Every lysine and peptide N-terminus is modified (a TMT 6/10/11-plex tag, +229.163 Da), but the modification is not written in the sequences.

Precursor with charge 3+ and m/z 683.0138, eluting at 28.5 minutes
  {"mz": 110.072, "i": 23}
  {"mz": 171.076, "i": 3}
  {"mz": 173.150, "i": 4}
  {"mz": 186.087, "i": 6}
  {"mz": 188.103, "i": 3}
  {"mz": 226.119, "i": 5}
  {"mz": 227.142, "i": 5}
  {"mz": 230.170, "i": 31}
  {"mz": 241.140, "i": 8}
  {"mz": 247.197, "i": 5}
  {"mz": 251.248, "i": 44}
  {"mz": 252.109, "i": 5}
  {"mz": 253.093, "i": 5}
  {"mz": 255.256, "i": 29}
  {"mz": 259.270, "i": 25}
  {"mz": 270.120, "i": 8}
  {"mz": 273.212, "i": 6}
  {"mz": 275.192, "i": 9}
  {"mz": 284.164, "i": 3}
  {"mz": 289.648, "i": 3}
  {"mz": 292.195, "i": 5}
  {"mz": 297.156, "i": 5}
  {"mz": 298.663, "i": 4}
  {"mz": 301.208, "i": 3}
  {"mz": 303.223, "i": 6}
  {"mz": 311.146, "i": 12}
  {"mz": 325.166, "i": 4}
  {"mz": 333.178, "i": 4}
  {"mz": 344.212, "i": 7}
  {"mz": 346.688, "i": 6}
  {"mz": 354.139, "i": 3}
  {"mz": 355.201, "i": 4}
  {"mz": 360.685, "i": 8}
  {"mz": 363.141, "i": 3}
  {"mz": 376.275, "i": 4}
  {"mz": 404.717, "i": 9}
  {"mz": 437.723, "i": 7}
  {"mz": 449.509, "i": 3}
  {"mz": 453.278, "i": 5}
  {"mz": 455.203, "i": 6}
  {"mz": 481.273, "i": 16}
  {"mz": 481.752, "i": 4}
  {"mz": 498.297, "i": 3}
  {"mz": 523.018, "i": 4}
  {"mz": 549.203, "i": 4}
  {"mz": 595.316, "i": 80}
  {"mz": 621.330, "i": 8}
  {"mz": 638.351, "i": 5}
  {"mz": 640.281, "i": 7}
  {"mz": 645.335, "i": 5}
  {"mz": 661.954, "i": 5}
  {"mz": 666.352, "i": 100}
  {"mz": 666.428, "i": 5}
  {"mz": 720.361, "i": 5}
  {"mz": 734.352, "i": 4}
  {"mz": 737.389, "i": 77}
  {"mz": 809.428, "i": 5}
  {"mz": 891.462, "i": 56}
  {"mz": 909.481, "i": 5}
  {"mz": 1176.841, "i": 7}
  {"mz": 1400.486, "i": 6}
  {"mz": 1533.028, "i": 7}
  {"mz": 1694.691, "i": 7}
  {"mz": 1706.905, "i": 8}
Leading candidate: NHNAAATAVNTLGQGQNH, secure, 99%
Mods: only the fixed ones; Formula: C81[13C]4H136N29[15N]O29; Explained intensity: 62%; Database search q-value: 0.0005; Neutral mass: 2046.020 Da; Cleavage: one end was not made by the enzyme; Residues the ladder does not order: A8-L12, G13-Q14, G15-Q16, N17-H18
Identified fragments: [(270.120, "y2 +NH"), (455.203, "y4 +GQ"), (640.281, "y6 +GQ"), (344.212, "b1 +N"), (481.273, "b2 +H"), (241.140, "b2++"), (595.316, "b3 +N"), (666.352, "b4 +A"), (737.389, "b5 +A"), (404.717, "b6++ +A"), (909.481, "b7 +T"), (252.109, "y2-H2O"), (253.093, "y2-NH3"), (289.648, "b3-NH3++"), (325.166, "b4-NH3++"), (720.361, "b5-NH3"), (360.685, "b5-NH3++"), (891.462, "b7-H2O"), (481.752, "b8-H2O++"), (453.278, "a2"), (186.087, "int(NA)"), (110.072, "imm(H)"), (230.170, "whole tag")]

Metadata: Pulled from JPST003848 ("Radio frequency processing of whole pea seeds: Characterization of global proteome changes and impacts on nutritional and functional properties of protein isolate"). Sample: Lathyrus oleraceus subsp. oleraceus. Sample conditions: material: seed protein isolate. For digestion, trypsin was used. Recorded on Q Exactive.